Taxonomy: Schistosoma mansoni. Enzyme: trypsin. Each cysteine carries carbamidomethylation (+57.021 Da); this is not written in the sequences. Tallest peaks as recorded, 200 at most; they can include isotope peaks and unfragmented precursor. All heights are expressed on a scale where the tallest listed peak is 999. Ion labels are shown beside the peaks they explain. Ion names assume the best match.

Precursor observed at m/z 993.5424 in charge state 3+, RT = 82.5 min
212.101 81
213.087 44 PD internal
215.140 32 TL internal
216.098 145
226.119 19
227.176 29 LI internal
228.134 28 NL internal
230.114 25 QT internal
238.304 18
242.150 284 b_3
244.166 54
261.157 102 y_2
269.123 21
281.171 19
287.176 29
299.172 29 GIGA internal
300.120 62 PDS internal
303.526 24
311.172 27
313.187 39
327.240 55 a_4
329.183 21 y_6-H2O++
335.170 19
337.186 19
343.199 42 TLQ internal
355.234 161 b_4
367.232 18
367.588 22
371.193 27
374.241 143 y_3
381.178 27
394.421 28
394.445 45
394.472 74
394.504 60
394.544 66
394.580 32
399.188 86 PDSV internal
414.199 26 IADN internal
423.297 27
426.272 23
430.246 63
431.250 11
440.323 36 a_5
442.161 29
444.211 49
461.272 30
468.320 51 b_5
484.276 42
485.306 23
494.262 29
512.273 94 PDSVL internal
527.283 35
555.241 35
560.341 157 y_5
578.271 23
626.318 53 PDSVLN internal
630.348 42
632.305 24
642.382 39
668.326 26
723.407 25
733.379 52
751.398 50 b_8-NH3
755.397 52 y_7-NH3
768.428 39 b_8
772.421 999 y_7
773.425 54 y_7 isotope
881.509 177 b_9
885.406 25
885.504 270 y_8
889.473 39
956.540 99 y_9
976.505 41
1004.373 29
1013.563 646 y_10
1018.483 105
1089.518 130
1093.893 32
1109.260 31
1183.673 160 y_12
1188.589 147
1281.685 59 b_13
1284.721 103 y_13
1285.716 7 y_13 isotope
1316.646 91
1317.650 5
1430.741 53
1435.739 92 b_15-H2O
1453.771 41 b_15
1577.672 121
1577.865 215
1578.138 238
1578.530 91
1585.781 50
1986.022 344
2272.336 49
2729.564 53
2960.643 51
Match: IGALIADNLIDDGATLQTGIGAIPDSVLNK (prob. 0.99)
Mass error: +2.7 ppm
Explained intensity: 56%
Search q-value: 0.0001
Protein match: Acetyl-CoA hydrolase (G4V5J1)
Taxon: Schistosoma mansoni
Neutral mass: 2977.605 Da
Stretches of unproven order: I1-A3, A6-N8, I10-G13, A14-T15, L16-Q17, G19-I20, P24-D25, S26-V27, N29-K30